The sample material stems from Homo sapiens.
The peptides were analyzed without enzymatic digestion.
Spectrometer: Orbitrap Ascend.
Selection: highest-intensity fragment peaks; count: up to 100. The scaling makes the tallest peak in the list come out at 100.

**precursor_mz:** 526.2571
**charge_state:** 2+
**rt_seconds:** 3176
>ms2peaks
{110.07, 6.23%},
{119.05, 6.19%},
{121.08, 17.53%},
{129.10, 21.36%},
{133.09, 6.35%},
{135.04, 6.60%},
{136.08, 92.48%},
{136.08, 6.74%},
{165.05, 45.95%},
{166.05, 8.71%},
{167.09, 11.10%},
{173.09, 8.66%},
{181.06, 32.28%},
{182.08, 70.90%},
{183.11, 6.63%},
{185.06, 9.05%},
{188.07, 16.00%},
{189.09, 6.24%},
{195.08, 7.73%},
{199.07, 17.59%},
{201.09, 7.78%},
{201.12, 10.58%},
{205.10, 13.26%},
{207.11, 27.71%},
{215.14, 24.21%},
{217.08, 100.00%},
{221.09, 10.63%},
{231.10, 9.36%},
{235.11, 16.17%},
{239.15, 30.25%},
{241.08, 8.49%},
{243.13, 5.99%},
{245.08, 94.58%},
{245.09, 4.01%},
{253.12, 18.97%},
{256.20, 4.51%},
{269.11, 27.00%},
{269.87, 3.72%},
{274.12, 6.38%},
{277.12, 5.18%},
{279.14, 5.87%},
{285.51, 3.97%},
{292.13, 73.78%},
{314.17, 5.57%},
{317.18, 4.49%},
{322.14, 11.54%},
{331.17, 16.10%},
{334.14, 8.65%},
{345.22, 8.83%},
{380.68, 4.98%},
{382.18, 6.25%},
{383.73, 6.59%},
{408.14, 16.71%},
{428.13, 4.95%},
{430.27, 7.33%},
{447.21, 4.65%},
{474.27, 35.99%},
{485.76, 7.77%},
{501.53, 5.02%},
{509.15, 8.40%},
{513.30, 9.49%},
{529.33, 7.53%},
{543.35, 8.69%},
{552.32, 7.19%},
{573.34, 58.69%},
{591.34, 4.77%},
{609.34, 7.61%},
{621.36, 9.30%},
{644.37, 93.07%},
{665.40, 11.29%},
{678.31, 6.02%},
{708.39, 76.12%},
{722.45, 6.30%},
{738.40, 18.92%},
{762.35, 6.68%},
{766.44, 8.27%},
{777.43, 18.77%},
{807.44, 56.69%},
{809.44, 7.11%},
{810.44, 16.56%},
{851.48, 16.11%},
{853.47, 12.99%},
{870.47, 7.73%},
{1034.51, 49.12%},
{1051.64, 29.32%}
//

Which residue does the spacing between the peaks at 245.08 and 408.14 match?
The separation is 163.06, consistent with tyrosine (Y) at residue mass 163.06.

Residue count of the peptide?
9 amino acid residues.

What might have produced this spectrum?
DEYAVERAV
Conf.: 99%

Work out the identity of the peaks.
217.08	a2
245.08	b2
644.37	y6
136.08	imm Y
573.34	y5
807.44	y7
474.27	y4
408.14	b3
345.22	y3